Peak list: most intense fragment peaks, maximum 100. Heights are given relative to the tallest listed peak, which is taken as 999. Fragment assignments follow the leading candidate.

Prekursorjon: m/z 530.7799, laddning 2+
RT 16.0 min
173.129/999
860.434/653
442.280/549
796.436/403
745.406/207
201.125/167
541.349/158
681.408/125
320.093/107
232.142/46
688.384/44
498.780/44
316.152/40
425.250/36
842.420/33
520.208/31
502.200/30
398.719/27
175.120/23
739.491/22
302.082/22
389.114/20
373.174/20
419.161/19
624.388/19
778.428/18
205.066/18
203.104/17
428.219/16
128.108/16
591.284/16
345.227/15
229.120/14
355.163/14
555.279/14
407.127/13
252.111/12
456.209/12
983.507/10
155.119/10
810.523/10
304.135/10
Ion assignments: {"175.120": "y1+", "232.142": "y2+", "345.227": "y3+", "442.280": "y4+", "541.349": "y5+", "688.384": "y6+", "745.406": "y7+", "860.434": "y8+", "201.125": "b2+", "316.152": "b3+", "373.174": "b4+", "520.208": "b5+", "425.250": "y4-NH3+", "624.388": "y6-CH4SO+", "681.408": "y7-CH4SO+", "796.436": "y8-CH4SO+", "842.420": "y8-H2O+", "355.163": "b4-H2O+", "456.209": "b5-CH4SO+", "502.200": "b5-H2O+", "555.279": "b6-CH4SO+", "173.129": "a2+", "498.780": "p-CH4SO++", "205.066": "int. GM[+15.9949]", "229.120": "int. ID", "304.135": "int. GM[+15.9949]V", "320.093": "int. DGM[+15.9949]", "419.161": "int. DGM[+15.9949]V"}
First choice: SIDGM[+15.9949]VPIGR
Estimated confidence: 99%
Mods: oxidation on M5; Chemical formula: C44H77N13O15S; Precursor error: +6.6 ppm; Intensity explained: 94%; Species: Acididesulfobacillus acetoxydans; Observed mass: 1059.545 Da; Residues whose order the peaks leave open: S1-I2

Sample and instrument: The sample derives from Acididesulfobacillus acetoxydans. Experimental condition: strain: DSM 29876; material: cells; medium: anoxic basal medium with glycerol and yeast extract; time: mid-exponential phase; treatment: sulfate as electron acceptor (20 mM sulfate). Digestion of the proteins employed trypsin. Tandem mass spectra were obtained on Orbitrap Exploris 480 by means of HCD fragmentation.